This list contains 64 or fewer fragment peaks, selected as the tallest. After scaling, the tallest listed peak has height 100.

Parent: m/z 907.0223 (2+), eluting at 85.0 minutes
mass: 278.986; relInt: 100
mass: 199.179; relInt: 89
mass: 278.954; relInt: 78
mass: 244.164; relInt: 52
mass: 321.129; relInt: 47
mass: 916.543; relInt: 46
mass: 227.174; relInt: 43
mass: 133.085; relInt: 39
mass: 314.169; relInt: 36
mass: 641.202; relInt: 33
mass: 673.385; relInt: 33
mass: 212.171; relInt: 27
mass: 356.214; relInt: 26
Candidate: IIEALEDLPLSYLVPK
Estimated confidence: 0.90
Runners-up: n/a
Calculated monoisotopic mass: 1812.0285 Da
Matched intensity: 45%
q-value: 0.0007
Stretches of unproven order: A4-L8, P9-V14, P15-K16
Peak annotations:
m/z 199.179: a2
m/z 227.174: b2
m/z 244.164: y2
m/z 314.169: internal IEA
m/z 356.214: b3
m/z 916.543: y8

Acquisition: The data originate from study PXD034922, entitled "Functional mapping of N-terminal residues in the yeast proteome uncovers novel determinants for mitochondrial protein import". Biological source: Saccharomyces cerevisiae. Conditions of this sample: strain: BY4741; material: cells; genotype: ARD1-protein A tagged; treatment: bait Ard1p (NatA); extract: IgG affinity purification of translating ribosomes (sel-TRAP). The protein sample was treated with trypsin for digestion. The peptide ions were fragmented by HCD; the mass spectrometer was Q Exactive.